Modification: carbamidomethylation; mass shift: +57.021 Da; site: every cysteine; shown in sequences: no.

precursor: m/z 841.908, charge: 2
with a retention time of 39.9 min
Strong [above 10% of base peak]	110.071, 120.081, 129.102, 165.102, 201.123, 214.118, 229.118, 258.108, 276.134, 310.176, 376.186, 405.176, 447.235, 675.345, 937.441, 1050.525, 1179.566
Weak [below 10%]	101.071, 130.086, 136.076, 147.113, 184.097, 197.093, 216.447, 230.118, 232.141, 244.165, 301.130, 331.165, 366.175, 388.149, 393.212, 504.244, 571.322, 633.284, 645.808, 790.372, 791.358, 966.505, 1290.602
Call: DIFQEIFDK[+100.0160]HYK (prob. 99%)
Calculated mass: 1681.7988 Da; Organism: Mus musculus; Order not fixed by the main ion series: D1-I2
Matched peaks:
Q immonium 101.071
H immonium 110.071
F immonium 120.081
y1-H2O 129.102
y1-NH3 130.086
Y immonium 136.076
y1 147.113
a2 201.123
b2 229.118
b2 M+1 230.118
internal QE 258.108
internal FQ 276.134
internal HY 301.130
y2 310.176
internal K[+100.0160]H 366.175
b3 376.186
internal FQE 405.176
y3 447.235
b4 504.244
b5 633.284
y9-NH3(2+) 645.808
y4 675.345
y5 790.372
y6 937.441
y7 1050.525
y8 1179.566
y9-NH3 1290.602

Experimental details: The sample comes from Mus musculus. Recorded for this sample: strain: C57BL/6; material: brain tissue; treatment: sham (saline injection); time: 3 days after surgery; extract: succinyllysine-enriched peptides. Digestion protease: trypsin. For these measurements the instrument was Q Exactive HF and fragmentation was done by HCD.